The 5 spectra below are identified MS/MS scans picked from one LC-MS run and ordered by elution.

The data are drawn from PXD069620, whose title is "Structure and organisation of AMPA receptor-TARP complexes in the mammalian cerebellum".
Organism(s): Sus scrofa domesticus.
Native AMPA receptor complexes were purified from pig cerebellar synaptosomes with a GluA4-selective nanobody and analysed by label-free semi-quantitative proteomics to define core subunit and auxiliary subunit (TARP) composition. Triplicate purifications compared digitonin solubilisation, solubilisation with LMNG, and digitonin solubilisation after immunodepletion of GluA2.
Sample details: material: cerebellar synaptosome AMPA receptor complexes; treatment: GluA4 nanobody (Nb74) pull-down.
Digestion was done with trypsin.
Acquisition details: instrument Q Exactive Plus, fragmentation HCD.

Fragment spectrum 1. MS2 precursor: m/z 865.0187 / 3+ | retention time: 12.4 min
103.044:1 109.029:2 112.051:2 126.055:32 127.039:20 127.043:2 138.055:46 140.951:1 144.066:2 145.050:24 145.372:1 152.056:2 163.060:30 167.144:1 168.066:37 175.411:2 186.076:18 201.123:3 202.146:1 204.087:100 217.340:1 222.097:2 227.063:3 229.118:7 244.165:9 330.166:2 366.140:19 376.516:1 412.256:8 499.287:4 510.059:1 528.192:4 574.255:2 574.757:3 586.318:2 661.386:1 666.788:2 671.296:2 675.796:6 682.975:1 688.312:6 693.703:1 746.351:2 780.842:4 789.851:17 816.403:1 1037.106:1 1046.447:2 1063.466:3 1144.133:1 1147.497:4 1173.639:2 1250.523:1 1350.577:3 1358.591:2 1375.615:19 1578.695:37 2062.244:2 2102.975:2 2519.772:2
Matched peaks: y2 +PK at 244.17, y4 +PA at 412.26, y5 +S at 499.29, y6 +S at 586.32, y7 +C(+57.02) at 746.35, y10 +GEN at 1046.45, y11 +T at 1147.50, y11^2 at 574.26, b2 +VE at 229.12, b3 +T at 330.17, a2 at 201.12, HexNAc fragment oxonium at 138.06, HexNAc fragment oxonium at 144.07, HexNAc-2H2O oxonium at 168.07, HexNAc-H2O oxonium at 186.08, HexNAc oxonium at 204.09, HexHexNAc oxonium at 366.14, Hex2HexNAc oxonium at 528.19, Y0^2 at 688.31, Y1^2 at 789.85, Y0 at 1375.62, Y1 at 1578.70, y11^2+i at 574.76
Candidate: VETGEN(+1216.42)C(+57.02)SSPAPK picked at isotope +1 (highly likely, 90%)
Monoisotopic mass: 2591.0314 Da | Residues whose order the peaks leave open: V1-E2, G4-N6, P10-A11, P12-K13

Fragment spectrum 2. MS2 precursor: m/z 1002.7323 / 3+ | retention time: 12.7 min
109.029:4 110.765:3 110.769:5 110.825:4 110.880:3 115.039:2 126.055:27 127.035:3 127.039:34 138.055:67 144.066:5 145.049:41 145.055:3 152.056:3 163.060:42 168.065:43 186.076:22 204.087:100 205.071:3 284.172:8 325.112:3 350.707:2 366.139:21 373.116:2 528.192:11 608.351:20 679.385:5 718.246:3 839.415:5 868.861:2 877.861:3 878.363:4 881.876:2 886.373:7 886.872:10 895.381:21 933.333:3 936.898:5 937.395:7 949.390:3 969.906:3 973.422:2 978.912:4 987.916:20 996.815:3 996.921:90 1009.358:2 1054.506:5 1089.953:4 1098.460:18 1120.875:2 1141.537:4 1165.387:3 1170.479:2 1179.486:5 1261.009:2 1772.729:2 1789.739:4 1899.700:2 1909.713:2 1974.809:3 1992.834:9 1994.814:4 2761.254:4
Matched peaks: y2 +HK at 284.17, y5 +PNI at 608.35, y6 +A at 679.39, y7 +C(+57.02) at 839.42, y9 +SQ at 1054.51, y10 +S at 1141.54, b3-18 at 373.12, b7-18 at 718.25, b9-18 at 933.33, b11-17 at 1165.39, HexNAc fragment oxonium at 138.06, HexNAc fragment oxonium at 144.07, HexNAc-2H2O oxonium at 168.07, HexNAc-H2O oxonium at 186.08, HexNAc oxonium at 204.09, HexHexNAc oxonium at 366.14, Hex2HexNAc oxonium at 528.19, Y0^2 at 895.38, Y1^2 at 996.92, Y2^2 at 1098.46, Y3^2 at 1179.49, Y0 at 1789.74, Y1 at 1992.83
Candidate: ETC(+57.02)SGN(+1216.42)SSQC(+57.02)APNIHK (highly likely, 90%)
Monoisotopic mass: 3005.1748 Da | Residues whose order the peaks leave open: E1-N6, S8-Q9, P12-I14, H15-K16

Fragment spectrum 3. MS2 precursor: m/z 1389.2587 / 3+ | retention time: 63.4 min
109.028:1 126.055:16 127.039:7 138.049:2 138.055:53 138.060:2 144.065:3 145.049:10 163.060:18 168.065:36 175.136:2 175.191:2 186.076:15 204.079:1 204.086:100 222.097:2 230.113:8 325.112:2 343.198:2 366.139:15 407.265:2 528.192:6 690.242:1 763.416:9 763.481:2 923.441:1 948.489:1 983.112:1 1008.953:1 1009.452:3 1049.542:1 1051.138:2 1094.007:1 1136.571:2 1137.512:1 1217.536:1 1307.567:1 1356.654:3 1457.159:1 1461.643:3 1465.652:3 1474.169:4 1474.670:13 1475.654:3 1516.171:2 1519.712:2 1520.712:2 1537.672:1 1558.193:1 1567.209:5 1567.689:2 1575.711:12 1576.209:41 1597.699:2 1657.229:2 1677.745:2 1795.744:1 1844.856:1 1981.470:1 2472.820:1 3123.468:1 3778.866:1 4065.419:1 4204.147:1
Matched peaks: y3 +FIK at 407.27, y6 +PC(+57.02)V at 763.42, y8 +GQ at 948.49, y9 +T at 1049.54, y10 +S at 1136.57, y12 +GY at 1356.65, y13 +Y at 1519.71, y16 +STH at 1844.86, y18^2 +GD at 1008.95, y20^2 +GI at 1094.01, y21^2 +S at 1137.51, y22^2 +C(+57.02) at 1217.54, b2 +TQ at 230.11, b3 +L at 343.20, HexNAc fragment oxonium at 138.06, HexNAc fragment oxonium at 144.07, HexNAc-2H2O oxonium at 168.07, HexNAc-H2O oxonium at 186.08, HexNAc oxonium at 204.09, HexHexNAc oxonium at 366.14, Hex2HexNAc oxonium at 528.19, Y0^3 at 983.11, Y0^2 at 1474.17, Y1^2 at 1575.71, y18^2+i at 1009.45, Y0^2+i at 1474.67, y13+i at 1520.71, Y1^2+i at 1576.21
Candidate: TQLGN(+1216.42)C(+57.02)SGIGDSTHYGYSTGQPC(+57.02)VFIK picked at isotope +2 (highly likely, 90%)
Monoisotopic mass: 4162.7505 Da | Residues whose order the peaks leave open: T1-Q2, G4-N5, G8-I9, G10-D11, S12-H14, G16-Y17, G20-Q21, P22-V24, F25-K27

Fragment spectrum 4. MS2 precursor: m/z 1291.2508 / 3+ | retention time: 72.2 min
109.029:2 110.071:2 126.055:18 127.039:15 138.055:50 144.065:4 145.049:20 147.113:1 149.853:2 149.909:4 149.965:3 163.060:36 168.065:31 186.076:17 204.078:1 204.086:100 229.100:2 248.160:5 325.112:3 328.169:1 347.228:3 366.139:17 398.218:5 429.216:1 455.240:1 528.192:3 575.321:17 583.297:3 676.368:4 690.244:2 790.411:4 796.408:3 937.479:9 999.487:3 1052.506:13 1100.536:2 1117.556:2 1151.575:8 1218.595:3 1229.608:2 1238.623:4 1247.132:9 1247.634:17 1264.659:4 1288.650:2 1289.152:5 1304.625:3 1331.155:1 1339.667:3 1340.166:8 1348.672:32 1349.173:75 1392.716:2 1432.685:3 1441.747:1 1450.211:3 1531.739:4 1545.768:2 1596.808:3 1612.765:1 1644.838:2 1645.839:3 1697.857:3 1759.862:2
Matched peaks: y1 +K at 147.11, y2 +T at 248.16, y3 +V at 347.23, y5 +PM at 575.32, y6 +T at 676.37, y7 +N at 790.41, y8 +F at 937.48, y9 +D at 1052.51, y10 +V at 1151.58, y11 +L at 1264.66, y12 +Q at 1392.72, y14 +GF at 1596.81, y15 +T at 1697.86, b3 +FIH at 398.22, b4 +G at 455.24, b6 +GA at 583.30, b8 +NV at 796.41, b12 at 1229.61, b14 +LV at 1441.75, y11-17 at 1247.63, b19-18^2 at 999.49, HexNAc fragment oxonium at 138.06, HexNAc fragment oxonium at 144.07, HexNAc-2H2O oxonium at 168.07, HexNAc-H2O oxonium at 186.08, HexNAc oxonium at 204.09, HexHexNAc oxonium at 366.14, Hex2HexNAc oxonium at 528.19, Y0^2 at 1247.13, Y1^2 at 1348.67, Y2^2 at 1450.21, PM internal at 229.10, PMV internal at 328.17, TPMV internal at 429.22, Imm-H at 110.07, Y1^2+i at 1349.17
Candidate: FIHGGAN(+1378.48)VTGFQLVDFNTPMVTK (highly likely, 90%)
Monoisotopic mass: 3870.7279 Da | Residues whose order the peaks leave open: F1-H3, G5-A6, N7-V8, G10-F11, P19-M20

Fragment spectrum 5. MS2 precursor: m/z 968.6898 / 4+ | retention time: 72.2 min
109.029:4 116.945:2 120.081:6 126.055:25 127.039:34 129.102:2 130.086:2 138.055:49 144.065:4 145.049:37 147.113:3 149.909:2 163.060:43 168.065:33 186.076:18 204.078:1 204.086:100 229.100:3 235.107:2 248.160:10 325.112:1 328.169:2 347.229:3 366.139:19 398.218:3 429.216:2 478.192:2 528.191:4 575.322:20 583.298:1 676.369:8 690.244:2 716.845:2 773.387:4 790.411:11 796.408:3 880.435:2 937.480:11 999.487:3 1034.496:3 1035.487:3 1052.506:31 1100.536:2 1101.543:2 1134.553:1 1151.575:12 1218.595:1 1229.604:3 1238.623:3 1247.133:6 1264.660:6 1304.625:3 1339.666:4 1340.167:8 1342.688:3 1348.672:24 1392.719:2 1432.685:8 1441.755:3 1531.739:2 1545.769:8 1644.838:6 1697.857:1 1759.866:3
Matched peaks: y1 +K at 147.11, y2 +T at 248.16, y3 +V at 347.23, y5 +PM at 575.32, y6 +T at 676.37, y7 +N at 790.41, y8 +F at 937.48, y9 +D at 1052.51, y10 +V at 1151.58, y11 +L at 1264.66, y12 +Q at 1392.72, y15 +TGF at 1697.86, b3 +FIH at 398.22, b6 +GGA at 583.30, b8 +NV at 796.41, b11 +TGF at 1101.54, b12 +Q at 1229.60, b13 +L at 1342.69, b14 +V at 1441.76, y1-18 at 129.10, y1-17 at 130.09, y7-17 at 773.39, y9-18 at 1034.50, y9-17 at 1035.49, y10-17 at 1134.55, b9-17 at 880.44, b19-18^2 at 999.49, HexNAc fragment oxonium at 138.06, HexNAc fragment oxonium at 144.07, HexNAc-2H2O oxonium at 168.07, HexNAc-H2O oxonium at 186.08, HexNAc oxonium at 204.09, HexHexNAc oxonium at 366.14, Hex2HexNAc oxonium at 528.19, Y0^2 at 1247.13, Y1^2 at 1348.67, PM internal at 229.10, PMV internal at 328.17, TPMV internal at 429.22, DFNT internal at 478.19, Imm-F at 120.08
Candidate: FIHGGAN(+1378.48)VTGFQLVDFNTPMVTK (highly likely, 90%)
Monoisotopic mass: 3870.7279 Da | Residues whose order the peaks leave open: F1-H3, G4-A6, N7-V8, T9-F11, P19-M20